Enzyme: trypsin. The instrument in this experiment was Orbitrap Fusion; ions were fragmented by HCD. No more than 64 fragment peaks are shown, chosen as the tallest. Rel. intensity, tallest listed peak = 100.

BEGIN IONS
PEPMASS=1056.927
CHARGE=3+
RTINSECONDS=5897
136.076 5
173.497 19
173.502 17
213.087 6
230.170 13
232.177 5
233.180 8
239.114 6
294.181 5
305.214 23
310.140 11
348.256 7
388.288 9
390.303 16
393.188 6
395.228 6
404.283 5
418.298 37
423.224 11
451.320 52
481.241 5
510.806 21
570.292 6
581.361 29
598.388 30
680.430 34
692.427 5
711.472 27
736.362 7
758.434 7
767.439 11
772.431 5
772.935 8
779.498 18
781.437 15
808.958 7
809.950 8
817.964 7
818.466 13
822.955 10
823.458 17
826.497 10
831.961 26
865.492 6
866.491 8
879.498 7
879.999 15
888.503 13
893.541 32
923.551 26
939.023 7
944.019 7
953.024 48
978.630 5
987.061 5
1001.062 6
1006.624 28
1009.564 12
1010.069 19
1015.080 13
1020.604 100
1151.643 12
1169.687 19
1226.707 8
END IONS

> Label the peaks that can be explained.
451.320 y1+
598.388 y2+
711.472 y3+
826.497 y4+
923.551 y5+
1020.604 y6+
510.806 y6++
1151.643 y7+
418.298 b1+
581.361 b2+
680.430 b3+
779.498 b4+
893.541 b5+
1006.624 b6+
1169.687 b7+
1226.707 b8+
781.437 b11++
831.961 b12++
888.503 b13++
953.024 b14++
1009.564 b15++
772.431 b11-H2O++
822.955 b12-H2O++
879.498 b13-H2O++
944.019 b14-H2O++
1001.062 b15-NH3++
390.303 a1+
978.630 a6+
213.087 int. PD
239.114 int. TH
310.140 int. PPD
393.188 int. GPTH
423.224 int. PPDI
481.241 int. HTLE
570.292 int. PPDIF
136.076 immonium Y
305.214 cleaved tag
772.935 b11-H2O++ M+1
823.458 b12-H2O++ M+1
1010.069 b15++ M+1

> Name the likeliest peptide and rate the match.
(+304.21)-LYVVNLYGPTHTLELMPPDIFK(+304.21) (0.99)

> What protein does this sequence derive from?
Inactive dipeptidyl peptidase 10 (Dpp10, Q6Q629), residues 294 to 315 (not unique: other genes encoding it, 1).

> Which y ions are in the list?
y1, y2, y3, y4, y5, y6 and y7.